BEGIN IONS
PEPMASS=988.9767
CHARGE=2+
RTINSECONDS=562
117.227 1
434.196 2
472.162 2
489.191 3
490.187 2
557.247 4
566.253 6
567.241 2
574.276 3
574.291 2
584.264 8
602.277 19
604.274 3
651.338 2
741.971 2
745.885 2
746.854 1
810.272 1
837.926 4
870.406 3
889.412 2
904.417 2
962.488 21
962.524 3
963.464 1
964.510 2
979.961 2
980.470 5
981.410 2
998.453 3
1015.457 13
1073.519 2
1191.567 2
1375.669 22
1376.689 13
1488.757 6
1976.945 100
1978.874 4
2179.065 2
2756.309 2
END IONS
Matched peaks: [(962.49, "y9+"), (1375.67, "y13+"), (1488.76, "y14+"), (489.19, "b5+"), (602.28, "b6+"), (1015.46, "b10+"), (1073.52, "y10-NH3+"), (472.16, "b5-NH3+"), (584.26, "b6-H2O+"), (574.28, "a6+"), (979.96, "parent-H2O++"), (980.47, "parent-NH3++"), (1976.95, "parent+")]
Proposed sequence: SSEGQLPSTQPSQAFDVAK (low)
Measured neutral mass: 1975.939 Da

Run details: The sample was obtained from Mus musculus. Proteins were subjected to digestion with trypsin. Data acquired on timsTOF Pro.